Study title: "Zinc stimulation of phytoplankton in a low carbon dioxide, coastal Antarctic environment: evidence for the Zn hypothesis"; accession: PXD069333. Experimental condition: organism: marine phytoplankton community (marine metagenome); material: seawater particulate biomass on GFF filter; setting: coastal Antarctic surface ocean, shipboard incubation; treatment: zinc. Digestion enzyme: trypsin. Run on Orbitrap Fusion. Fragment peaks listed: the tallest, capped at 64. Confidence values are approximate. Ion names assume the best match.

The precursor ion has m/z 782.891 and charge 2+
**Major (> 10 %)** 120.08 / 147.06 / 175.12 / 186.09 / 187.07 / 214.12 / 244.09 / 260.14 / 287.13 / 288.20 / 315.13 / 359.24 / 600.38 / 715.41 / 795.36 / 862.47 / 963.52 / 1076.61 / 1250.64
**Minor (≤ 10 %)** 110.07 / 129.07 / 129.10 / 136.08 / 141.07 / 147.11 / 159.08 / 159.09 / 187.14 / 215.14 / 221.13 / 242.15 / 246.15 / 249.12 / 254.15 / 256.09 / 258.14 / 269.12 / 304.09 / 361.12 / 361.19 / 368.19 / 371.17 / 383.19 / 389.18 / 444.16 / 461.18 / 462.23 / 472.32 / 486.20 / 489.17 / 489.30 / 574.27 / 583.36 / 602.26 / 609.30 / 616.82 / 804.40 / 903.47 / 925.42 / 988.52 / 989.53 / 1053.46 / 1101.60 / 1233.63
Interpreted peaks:
y1: 175.12
y2: 288.20
y3: 359.24
y4: 472.32
y5: 600.38
y6: 715.41
y7: 862.47
y8: 963.52
y9: 1076.61
y10: 1250.64
b2: 129.07
b3: 186.09
b4: 315.13
b5: 489.17
b6: 602.26
y5-NH3: 583.36
y10-NH3: 1233.63
y10-H2O(2+): 616.82
a4: 287.13
a5: 461.18
a6: 574.27
int. GE-CO: 159.08
int. GE: 187.07
int. LT-CO: 187.14
int. LT: 215.14
int. TF-CO: 221.13
int. QL: 242.15
int. DQ: 244.09
int. TF: 249.12
int. EC[Propionamide]: 304.09
int. GEC[Propionamide]: 361.12
Imm-F: 120.08
Putative peptide: AGGEC[Propionamide]LTFDQLALR
Confidence: 0.45
Next best: AGGEC[Propionamide]ITFDQLALR [0.45]
Leucine and isoleucine cannot be told apart here.
Observed mass: 1563.767 Da